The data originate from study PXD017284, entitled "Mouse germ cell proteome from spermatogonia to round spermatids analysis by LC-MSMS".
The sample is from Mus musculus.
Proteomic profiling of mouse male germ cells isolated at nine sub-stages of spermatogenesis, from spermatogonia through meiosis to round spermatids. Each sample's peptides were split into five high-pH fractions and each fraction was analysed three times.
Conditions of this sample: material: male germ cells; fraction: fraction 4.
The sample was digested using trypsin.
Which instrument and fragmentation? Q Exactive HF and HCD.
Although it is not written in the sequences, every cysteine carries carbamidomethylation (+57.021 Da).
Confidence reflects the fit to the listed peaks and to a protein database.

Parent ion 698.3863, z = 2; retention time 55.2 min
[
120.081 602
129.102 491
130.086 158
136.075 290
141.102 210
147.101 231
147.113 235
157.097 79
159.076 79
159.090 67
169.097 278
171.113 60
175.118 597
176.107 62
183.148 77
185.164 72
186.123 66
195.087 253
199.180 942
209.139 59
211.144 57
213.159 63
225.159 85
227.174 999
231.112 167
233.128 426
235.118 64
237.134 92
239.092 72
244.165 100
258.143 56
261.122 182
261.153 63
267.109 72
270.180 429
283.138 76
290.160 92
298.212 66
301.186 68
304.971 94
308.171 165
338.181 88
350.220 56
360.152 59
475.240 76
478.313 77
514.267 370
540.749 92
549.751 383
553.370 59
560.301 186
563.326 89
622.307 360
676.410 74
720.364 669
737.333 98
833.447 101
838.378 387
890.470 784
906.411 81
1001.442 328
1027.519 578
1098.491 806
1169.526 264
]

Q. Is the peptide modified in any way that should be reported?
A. No modification to report.

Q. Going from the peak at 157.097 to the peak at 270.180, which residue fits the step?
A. It works out to 113.083, which fits leucine or isoleucine (L/I) (residue mass 113.084).

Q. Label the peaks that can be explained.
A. 175.118 -> y1 | 720.364 -> y6 | 833.447 -> y7 | 890.470 -> y8 | 1027.519 -> y9 | 514.267 -> y9++ | 157.097 -> b2 | 270.180 -> b3 | 563.326 -> b6 | 676.410 -> b7 | 129.102 -> a2 | 308.171 -> HGL internal | 136.075 -> Y immonium

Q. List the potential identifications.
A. VGLVHGLPYVADR
Chance of being right: 0.99
Close rivals: none

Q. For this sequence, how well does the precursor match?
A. Error -6.4 ppm vs. calculated m/z 698.3908.

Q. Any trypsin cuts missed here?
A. None.

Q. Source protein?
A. Ceramide glucosyltransferase (Ugcg, O88693), residues 165 to 177.